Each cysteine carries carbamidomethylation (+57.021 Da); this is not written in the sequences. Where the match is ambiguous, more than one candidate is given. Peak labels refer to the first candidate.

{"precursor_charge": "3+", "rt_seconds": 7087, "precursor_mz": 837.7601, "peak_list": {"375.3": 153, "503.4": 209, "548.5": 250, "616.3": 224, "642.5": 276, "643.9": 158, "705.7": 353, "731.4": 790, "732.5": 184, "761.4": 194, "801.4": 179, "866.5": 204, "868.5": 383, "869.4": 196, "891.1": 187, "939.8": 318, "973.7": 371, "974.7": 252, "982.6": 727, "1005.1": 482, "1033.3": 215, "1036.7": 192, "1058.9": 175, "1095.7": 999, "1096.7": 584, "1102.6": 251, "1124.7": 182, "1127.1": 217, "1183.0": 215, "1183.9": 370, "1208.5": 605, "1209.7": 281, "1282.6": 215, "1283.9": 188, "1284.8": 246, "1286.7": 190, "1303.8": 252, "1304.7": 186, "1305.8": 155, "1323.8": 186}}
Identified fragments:
1095.7	b10
731.4	y6
982.6	b9
1208.5	b11
1096.7	b10 isotope
1005.1	b18^2
868.5	b8
973.7	y8
705.7	b13^2
939.8	b17-H2O^2
1209.7	b11 isotope
1303.8	y11
974.7	y8 isotope
1102.6	y9
548.5	b10^2
616.3	y5
1183.0	b21^2
503.4	y4
869.4	b8 isotope
1286.7	y11-NH3
891.1	b16^2
1304.7	y11 isotope
732.5	y6 isotope
375.3	y3
Sequence: (fo)-NFVASHIANILNSEELDIQDLK - low, 55% / NFVAS(fo)HIANILNSEELDIQDLK - very low, 10%

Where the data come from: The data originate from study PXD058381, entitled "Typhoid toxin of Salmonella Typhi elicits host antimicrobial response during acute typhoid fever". Organism of origin: Homo sapiens. Sample details: material: blood plasma, immunodepleted of 14 abundant proteins. Digestion of the proteins employed trypsin. The peptide ions were fragmented by CID; the mass spectrometer was LTQ Orbitrap Elite. Fragments were measured at unit resolution, so match them within 0.5 m/z.